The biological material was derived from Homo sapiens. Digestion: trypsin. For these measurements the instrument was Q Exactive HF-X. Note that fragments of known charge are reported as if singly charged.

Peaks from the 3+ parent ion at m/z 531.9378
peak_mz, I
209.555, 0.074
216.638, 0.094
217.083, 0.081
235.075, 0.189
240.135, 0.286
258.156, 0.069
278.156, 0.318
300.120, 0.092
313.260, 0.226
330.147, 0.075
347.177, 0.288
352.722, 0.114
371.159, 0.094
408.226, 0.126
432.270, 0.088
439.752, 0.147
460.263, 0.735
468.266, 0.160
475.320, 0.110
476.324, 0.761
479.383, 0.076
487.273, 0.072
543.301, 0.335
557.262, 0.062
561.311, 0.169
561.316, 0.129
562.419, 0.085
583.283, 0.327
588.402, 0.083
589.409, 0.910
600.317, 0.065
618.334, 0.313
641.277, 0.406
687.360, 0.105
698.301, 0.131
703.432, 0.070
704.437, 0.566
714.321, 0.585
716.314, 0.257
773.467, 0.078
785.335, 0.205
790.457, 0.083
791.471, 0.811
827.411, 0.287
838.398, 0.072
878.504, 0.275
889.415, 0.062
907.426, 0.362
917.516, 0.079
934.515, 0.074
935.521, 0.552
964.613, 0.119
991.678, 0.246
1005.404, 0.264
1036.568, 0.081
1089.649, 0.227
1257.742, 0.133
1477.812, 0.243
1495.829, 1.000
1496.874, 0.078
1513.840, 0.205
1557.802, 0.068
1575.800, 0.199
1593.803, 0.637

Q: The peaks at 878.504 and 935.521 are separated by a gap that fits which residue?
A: The residue matching the gap of 57.017 is glycine (G), residue mass 57.021.

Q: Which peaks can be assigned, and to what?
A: 313.260 (y2), 476.324 (y3), 589.409 (y4), 704.437 (y5), 352.722 (y5 2+), 791.471 (y6), 878.504 (y7), 439.752 (y7 2+), 935.521 (y8), 468.266 (y8 2+), 1036.568 (y9), 278.156 (b2), 330.147 (b5 2+), 716.314 (b6), 1005.404 (b9), 641.277 (b11 2+), 917.516 (y8-H2O), 347.177 (b3-H3PO4), 460.263 (b4-H3PO4), 561.311 (b5-H3PO4), 618.334 (b6-H3PO4), 698.301 (b6-H2O), 785.335 (b7-H2O), 907.426 (b9-H3PO4), 1593.803 (parent)

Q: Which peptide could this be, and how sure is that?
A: R[Label:13C(6)]DS[Phospho]LTGSSDLYK[Label:2H(4)]R[Label:13C(6)], probability 99%